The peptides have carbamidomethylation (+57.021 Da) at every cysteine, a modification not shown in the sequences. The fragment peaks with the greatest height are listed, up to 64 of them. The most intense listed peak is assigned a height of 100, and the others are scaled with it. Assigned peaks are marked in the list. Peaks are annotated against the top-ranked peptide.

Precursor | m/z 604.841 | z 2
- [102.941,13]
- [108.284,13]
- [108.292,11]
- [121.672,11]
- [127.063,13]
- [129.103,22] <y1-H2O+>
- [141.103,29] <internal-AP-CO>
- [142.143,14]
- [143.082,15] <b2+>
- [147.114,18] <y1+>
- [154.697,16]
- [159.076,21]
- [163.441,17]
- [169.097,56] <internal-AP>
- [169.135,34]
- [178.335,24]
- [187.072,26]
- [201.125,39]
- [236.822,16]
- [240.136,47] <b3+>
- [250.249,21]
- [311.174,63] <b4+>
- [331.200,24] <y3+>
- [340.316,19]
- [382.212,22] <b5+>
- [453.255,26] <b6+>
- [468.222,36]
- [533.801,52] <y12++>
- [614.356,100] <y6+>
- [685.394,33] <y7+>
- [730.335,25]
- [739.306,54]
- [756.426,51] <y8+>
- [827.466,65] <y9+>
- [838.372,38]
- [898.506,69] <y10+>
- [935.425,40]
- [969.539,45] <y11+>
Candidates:
  AAPAAAAAPVSPSK (prob. 99%)
Elemental formula: C53H89N15O17 | Explained intensity: 59% | Backbone bonds with an ion: 9 of 13 | Observed mass: 1207.667 Da | Residues the ladder does not order: P9-S11, P12-S13

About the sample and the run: enzyme=trypsin. Recorded with HCD fragmentation (instrument: Orbitrap Fusion Lumos).